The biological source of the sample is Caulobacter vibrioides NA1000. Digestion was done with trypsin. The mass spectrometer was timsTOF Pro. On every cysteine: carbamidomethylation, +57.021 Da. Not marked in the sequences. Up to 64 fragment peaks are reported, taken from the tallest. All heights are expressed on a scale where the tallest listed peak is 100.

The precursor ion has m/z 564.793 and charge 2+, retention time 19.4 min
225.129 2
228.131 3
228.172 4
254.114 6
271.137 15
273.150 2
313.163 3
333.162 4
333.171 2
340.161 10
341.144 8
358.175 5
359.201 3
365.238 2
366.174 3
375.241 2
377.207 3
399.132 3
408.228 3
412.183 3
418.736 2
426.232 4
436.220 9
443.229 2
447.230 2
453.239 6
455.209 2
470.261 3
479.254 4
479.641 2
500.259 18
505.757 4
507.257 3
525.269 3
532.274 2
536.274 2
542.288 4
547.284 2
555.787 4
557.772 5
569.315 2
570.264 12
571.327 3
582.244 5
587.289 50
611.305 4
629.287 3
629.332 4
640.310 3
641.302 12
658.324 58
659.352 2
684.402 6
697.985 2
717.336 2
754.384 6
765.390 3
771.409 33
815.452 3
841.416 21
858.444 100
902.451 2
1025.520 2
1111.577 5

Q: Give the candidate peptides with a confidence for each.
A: NGVSLASNRPN
Match confidence: secure

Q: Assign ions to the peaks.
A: b3-NH3 at 254.114, b3 at 271.137, b4-H2O at 340.161, b4-NH3 at 341.144, b4 at 358.175, y7-H2O²⁺ at 377.207, b5-H2O at 453.239, y9-H2O²⁺ at 470.261, y9²⁺ at 479.254, y4 at 500.259, b6-NH3 at 525.269, b6 at 542.288, precursor-H2O²⁺ at 555.787, y5-NH3 at 570.264, y5 at 587.289, b7-H2O at 611.305, b7 at 629.332, y6-H2O at 640.310, y6-NH3 at 641.302, y6 at 658.324, y7-NH3 at 754.384, y7 at 771.409, y8-NH3 at 841.416, y8 at 858.444

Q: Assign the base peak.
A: The ion y8 gives the peak at m/z 858.444; it corresponds to the last 8 residues (SLASNRPN), charge 1+.

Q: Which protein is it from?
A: Cell elongation specific D,D-transpeptidase (CCNA_01615, A0A0H3C8J0), residues 76 to 86.